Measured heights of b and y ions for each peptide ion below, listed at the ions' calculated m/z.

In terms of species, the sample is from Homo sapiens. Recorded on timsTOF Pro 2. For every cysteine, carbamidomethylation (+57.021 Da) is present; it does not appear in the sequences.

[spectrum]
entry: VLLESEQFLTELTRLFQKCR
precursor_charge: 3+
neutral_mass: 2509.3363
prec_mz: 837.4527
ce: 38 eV
213.16, 53 = b2+; 326.24, 43 = b3+; 455.29, 24 = b4+; 554.81, 25 = y8++; 611.35, 23 = y9++; 671.36, 55 = b6+; 726.39, 12 = y11++; 782.94, 13 = y12++;
799.42, 23 = b7+; 856.47, 72 = y13++; 920.50, 100 = y14++; 946.49, 34 = b8+; 985.02, 44 = y15++; 1028.54, 59 = y16++; 1093.06, 49 = y17++; 1149.60, 60 = y18++;
1206.14, 42 = y19++

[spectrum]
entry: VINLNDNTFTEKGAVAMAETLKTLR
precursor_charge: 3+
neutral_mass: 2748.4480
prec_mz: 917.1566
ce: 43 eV
327.20, 100 = b3+; 366.24, 84 = y6++; 389.25, 78 = y3+; 430.76, 46 = y7++; 440.29, 36 = b4+; 466.28, 51 = y8++; 517.35, 79 = y4+; 531.80, 15 = y9++;
554.33, 55 = b5+; 567.32, 40 = y10++; 616.86, 37 = y11++; 630.43, 81 = y5+; 652.37, 60 = y12++; 669.36, 36 = b6+; 680.88, 63 = y13++; 731.48, 15 = y6+;
744.93, 16 = y14++; 783.40, 58 = b7+; 809.45, 34 = y15++; 859.98, 69 = y16++; 860.52, 43 = y7+; 931.56, 51 = y8+; 933.51, 84 = y17++; 1041.06, 54 = y19++;
1062.60, 64 = y9+; 1098.57, 30 = y20++; 1133.63, 60 = y10+; 1155.59, 81 = y21++; 1212.13, 16 = y22++; 1231.63, 37 = b23++; 1232.70, 57 = y11+; 1269.16, 79 = y23++;
1303.74, 36 = y12+; 1360.76, 21 = y13+; 1617.90, 37 = y15+

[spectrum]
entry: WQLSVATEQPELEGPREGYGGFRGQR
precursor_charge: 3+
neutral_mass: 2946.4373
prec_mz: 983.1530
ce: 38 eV
315.15, 24 = b2+; 428.23, 100 = b3+; 563.77, 76 = y10++; 614.33, 31 = b5+; 915.46, 51 = b8+; 940.47, 93 = y8+; 1017.00, 24 = y18++; 1167.56, 67 = y21++;
1260.61, 82 = y23++; 1317.16, 98 = y24++

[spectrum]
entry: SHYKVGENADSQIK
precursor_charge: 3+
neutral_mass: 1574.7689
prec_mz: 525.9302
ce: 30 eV
225.10, 71 = b2+; 260.20, 54 = y2+; 336.68, 18 = b6++; 388.16, 34 = b3+; 388.20, 100 = y7++; 458.22, 56 = b8++; 475.29, 51 = y4+; 481.23, 27 = y9++;
493.74, 65 = b9++; 551.25, 9 = b10++; 590.31, 57 = y5+; 615.32, 27 = b5+; 661.35, 11 = y6+; 672.35, 19 = b6+; 775.39, 9 = y7+; 801.39, 8 = b7+;
961.46, 37 = y9+; 1060.53, 30 = y10+; 1101.50, 37 = b10+

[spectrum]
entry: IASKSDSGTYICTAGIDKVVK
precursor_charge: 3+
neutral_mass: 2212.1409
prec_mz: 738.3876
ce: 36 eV
379.74, 23 = y7++; 415.26, 13 = y8++; 424.21, 5 = b9++; 465.78, 14 = y9++; 473.34, 12 = y4+; 487.29, 23 = b5+; 505.74, 39 = b10++; 545.80, 100 = y10++;
588.37, 22 = y5+; 602.34, 27 = y11++; 683.87, 5 = y12++; 701.46, 11 = y6+; 728.34, 28 = b14++; 746.37, 22 = b8+; 756.85, 17 = b15++; 758.48, 49 = y7+;
829.51, 35 = y8+; 847.42, 35 = b9+; 907.45, 7 = y17++; 930.56, 37 = y9+; 984.49, 25 = b19++; 1010.48, 55 = b10+; 1015.02, 37 = y19++; 1034.03, 6 = b20++;
1050.54, 54 = y20++; 1090.59, 68 = y10+; 1123.56, 18 = b11+; 1203.68, 11 = y11+

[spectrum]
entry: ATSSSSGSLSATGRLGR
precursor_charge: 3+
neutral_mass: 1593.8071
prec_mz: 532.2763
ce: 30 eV
232.14, 21 = y2+; 279.68, 18 = y5++; 365.72, 23 = y7++; 409.24, 48 = y8++; 465.78, 20 = y9++; 509.29, 17 = y10++; 521.22, 3 = b6+; 537.80, 50 = y11++;
558.35, 25 = y5+; 581.32, 100 = y12++; 624.84, 30 = y13++; 659.39, 7 = y6+; 668.35, 26 = y14++; 711.87, 30 = y15++; 730.43, 3 = y7+; 762.39, 21 = y16++;
817.46, 9 = y8+; 930.55, 6 = y9+

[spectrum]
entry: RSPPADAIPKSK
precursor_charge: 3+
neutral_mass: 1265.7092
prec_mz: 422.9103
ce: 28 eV
234.14, 18 = y2+; 255.15, 7 = b5++; 341.19, 9 = b3+; 362.24, 28 = y3+; 459.29, 89 = y4+; 509.28, 16 = b5+; 572.38, 12 = y5+; 624.31, 100 = b6+;
643.41, 9 = y6+; 695.35, 16 = b7+; 758.44, 3 = y7+